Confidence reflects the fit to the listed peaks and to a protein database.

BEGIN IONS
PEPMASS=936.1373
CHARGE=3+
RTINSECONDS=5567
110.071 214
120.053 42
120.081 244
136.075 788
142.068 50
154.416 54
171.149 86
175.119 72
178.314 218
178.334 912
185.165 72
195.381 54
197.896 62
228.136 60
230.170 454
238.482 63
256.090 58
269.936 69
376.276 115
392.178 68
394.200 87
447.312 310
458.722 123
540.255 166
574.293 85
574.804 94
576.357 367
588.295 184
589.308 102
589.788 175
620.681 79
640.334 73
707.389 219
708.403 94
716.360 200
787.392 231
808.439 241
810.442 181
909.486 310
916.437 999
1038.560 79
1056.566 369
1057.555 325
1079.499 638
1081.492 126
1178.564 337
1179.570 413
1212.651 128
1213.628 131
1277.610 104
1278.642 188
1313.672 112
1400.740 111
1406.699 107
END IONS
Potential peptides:
1. (tmt)-WGDAGAEYVVESTGVFTTMEK(tmt)A: 0.99
Formula: C120[13C]8H194N26[15N]2O40S; Calculated mass: 2805.3937 Da; Matched intensity: 61%; Bonds covered: 15 of 21; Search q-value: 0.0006; Taxon: Homo sapiens; Cleavage: one end was not made by the enzyme; Order taken from the database: W1-D3, A4-G5, V10-E11, G14-V15, K21-A22
Labelled peaks:
- 916.44: b7
- 136.08: imm. Y
- 1079.50: b8
- 230.17: tag ion
- 1179.57: b9 M+1
- 1056.57: y7
- 576.36: y3
- 1178.56: b9
- 909.49: y6
- 447.31: y2
- 120.08: imm. F
- 808.44: y5
- 787.39: b6
- 707.39: y4
- 716.36: b5
- 588.30: b3
- 1212.65: y9
- 1313.67: y10
- 1400.74: y11
- 1406.70: b11
- 1038.56: y7-H2O
- 392.18: internal EYV

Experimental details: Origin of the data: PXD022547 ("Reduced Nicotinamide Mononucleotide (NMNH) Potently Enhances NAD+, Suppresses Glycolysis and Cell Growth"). Sample origin: Homo sapiens. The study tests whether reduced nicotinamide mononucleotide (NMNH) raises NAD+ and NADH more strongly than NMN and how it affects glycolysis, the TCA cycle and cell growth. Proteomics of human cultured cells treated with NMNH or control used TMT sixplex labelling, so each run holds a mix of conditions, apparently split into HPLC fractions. The sample: material: cultured cells. Protein digestion was performed with trypsin. The spectra come from Orbitrap Fusion Lumos, and fragmentation was by HCD.